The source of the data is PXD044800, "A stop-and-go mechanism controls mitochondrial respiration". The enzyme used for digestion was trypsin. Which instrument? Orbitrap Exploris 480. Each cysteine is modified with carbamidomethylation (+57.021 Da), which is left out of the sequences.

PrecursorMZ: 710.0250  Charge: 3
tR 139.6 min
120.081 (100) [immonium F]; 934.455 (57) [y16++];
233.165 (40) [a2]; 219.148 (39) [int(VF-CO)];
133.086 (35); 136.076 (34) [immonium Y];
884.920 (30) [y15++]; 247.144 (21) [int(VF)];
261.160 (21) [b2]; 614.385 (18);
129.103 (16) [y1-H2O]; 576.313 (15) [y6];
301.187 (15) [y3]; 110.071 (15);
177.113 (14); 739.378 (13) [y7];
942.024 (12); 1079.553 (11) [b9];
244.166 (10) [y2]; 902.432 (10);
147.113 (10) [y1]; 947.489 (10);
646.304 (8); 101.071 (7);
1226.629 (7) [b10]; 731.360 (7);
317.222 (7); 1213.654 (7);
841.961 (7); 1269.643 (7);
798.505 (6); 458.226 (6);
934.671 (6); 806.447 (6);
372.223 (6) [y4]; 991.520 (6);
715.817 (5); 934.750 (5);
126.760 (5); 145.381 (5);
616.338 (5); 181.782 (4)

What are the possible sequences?
FLVFERASEFYYGFAGPK (0.99)

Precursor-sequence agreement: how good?
The m/z calculates to 710.0228, so the error is +3.1 ppm.